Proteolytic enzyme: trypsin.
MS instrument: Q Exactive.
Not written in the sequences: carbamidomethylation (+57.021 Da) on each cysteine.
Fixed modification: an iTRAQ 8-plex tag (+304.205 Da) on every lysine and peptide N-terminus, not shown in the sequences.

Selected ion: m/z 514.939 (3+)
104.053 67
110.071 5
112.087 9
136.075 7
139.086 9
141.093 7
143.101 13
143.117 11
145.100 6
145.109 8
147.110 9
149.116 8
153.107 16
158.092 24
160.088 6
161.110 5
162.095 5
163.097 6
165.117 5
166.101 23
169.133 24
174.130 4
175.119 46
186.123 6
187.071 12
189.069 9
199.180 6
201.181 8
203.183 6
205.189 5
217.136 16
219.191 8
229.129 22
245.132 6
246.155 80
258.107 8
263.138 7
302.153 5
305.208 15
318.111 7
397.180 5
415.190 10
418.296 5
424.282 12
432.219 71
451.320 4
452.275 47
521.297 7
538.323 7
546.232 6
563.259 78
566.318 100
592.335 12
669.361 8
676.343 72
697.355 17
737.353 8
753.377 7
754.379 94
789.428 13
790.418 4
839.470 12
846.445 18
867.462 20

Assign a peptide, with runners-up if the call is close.
FNMGLLMGEAR (confidence 0.99)

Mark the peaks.
  104.053 Imm-M
  112.087 Imm-R-NH3
  158.092 y1-NH3
  175.119 y1
  187.071 internal-GE
  189.069 internal-MG
  217.136 internal-LM-CO
  229.129 y2-NH3
  245.132 internal-LM
  246.155 y2
  258.107 internal-GEA
  302.153 internal-MGL
  318.111 internal-MGE
  415.190 y4-NH3
  424.282 a1
  432.219 y4
  452.275 b1
  538.323 a2
  546.232 y5-NH3
  563.259 y5
  566.318 b2
  669.361 a3
  676.343 y6
  697.355 b3
  737.353 b4-NH3
  754.379 b4
  789.428 y7
  839.470 a5
  846.445 y8
  867.462 b5

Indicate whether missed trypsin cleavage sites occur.
Missed sites: 0.